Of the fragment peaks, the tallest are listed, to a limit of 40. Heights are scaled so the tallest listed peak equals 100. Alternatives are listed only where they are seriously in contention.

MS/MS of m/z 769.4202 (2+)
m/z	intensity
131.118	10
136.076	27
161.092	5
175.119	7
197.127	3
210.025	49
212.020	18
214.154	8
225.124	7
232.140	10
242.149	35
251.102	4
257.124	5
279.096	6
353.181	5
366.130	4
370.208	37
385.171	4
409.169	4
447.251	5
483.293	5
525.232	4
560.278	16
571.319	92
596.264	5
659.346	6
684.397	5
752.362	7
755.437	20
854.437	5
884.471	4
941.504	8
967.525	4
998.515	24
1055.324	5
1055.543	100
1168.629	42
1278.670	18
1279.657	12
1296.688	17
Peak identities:
mz,ion
175.119,y1+
232.140,y2+
571.319,y5+
684.397,y6+
755.437,y7+
884.471,y8+
941.504,y9+
998.515,y10+
1055.543,y11+
1168.629,y12+
1296.688,y13+
242.149,b2+
370.208,b3+
483.293,b4+
854.437,b9+
967.525,b10+
1278.670,y13-H2O+
1279.657,y13-NH3+
225.124,b2-NH3+
353.181,b3-NH3+
214.154,a2+
257.124,QQ internal
Assignment: LQQLGGGEAIPLEGR, very high
Chemical formula: C66H112N20O22; Calculated mass: 1536.8260 Da; Intensity explained: 72%; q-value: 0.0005; Neutral mass: 1536.826 Da; Order taken from the database: L1-Q2, P11-E13

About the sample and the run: Affinity-purification mass spectrometry was used to map physical interactions between 26 SARS-CoV-2 proteins, used as baits, and human host proteins in cultured human cells, to find druggable host factors. The enzyme used for digestion was trypsin. Instrument of acquisition: Q Exactive Plus.